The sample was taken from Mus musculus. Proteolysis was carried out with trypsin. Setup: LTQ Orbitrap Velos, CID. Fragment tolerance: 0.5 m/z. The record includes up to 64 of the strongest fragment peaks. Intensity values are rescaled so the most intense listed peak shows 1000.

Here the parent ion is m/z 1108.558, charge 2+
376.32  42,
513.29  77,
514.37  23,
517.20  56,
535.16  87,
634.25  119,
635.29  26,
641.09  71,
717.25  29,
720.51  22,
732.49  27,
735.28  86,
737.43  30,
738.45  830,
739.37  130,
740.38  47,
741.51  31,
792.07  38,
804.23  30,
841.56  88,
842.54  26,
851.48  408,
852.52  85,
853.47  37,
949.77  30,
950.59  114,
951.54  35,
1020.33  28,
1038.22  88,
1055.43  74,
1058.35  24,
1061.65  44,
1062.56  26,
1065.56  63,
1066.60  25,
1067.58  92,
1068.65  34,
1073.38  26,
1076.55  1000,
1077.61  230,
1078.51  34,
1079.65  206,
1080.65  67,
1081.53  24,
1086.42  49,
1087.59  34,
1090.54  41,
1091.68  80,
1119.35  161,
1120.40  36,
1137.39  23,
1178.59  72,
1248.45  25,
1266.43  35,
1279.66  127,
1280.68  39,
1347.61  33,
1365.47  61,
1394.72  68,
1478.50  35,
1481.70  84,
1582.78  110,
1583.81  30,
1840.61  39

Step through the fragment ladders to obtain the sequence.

Precursor m/z 1108.558, charge 2+, neutral mass 2215.101 Da.

Beginning at water plus a proton (19.018), read the y ions from the C-terminus:
y1 376.32: +357.30 = K(+229.16)
y2 513.29: +136.97 = H
y4 738.45: +225.16 = possibly P + Q
y5 851.48: +113.03 = L/I
y6 950.59: +99.11 = V
y7 1079.65: +129.06 = E
y8 1178.59: +98.94 = V
y9 1279.66: +101.07 = T
y10 1394.72: +115.06 = D
y11 1481.70: +86.98 = S
y12 1582.78: +101.08 = T
Mass difference, last y ion to MH+: 633.33 = a stretch of undetermined residues

b-ion series, N-terminus onward, starting at 1.007 (a proton):
b(n) 535.16: +534.15 = a stretch of undetermined residues
b(n) 634.25: +99.09 = V
b(n) 735.28: +101.03 = T
b(n) 1038.22: +302.94 = possibly F + R, or M(+15.99) + R
b(n) 1137.39: +99.17 = V
b(n) 1266.43: +129.04 = E
b(n) 1365.47: +99.04 = V
b(n) 1478.50: +113.03 = L/I

Putting the steps together: {534.15}VTSDTVEVL{225.16}HK[TMT6plex]. This is not a full sequence. L stands for leucine or isoleucine, which have the same mass.

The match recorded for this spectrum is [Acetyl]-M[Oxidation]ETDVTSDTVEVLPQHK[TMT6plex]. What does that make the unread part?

534.15 Da is [Acetyl]-M[Oxidation]ETD, whose residues add up to 534.163.
225.16 Da is PQ, whose residues add up to 225.111.
Calculated mass 2215.088 Da; observed 2215.101 Da.

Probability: 99%
Peak labels:
- 376.32: y1
- 513.29: y2
- 738.45: y4
- 851.48: y5
- 950.59: y6
- 1079.65: y7
- 1178.59: y8
- 1279.66: y9
- 1394.72: y10
- 1481.70: y11
- 1582.78: y12
- 792.07: y12^2
- 841.56: y13^2
- 535.16: b4
- 634.25: b5
- 735.28: b6
- 1038.22: b9
- 1137.39: b10
- 1266.43: b11
- 1365.47: b12
- 1478.50: b13
- 1061.65: y7-H2O
- 517.20: b4-H2O
- 717.25: b6-H2O
- 804.23: b7-H2O
- 1020.33: b9-H2O
- 1119.35: b10-H2O
- 1248.45: b11-H2O
- 1347.61: b12-H2O
- 514.37: y2 isotope
- 635.29: b5 isotope
- 739.37: y4 isotope
- 852.52: y5 isotope
- 951.54: y6 isotope
- 1080.65: y7 isotope
- 1280.68: y9 isotope
- 1583.81: y12 isotope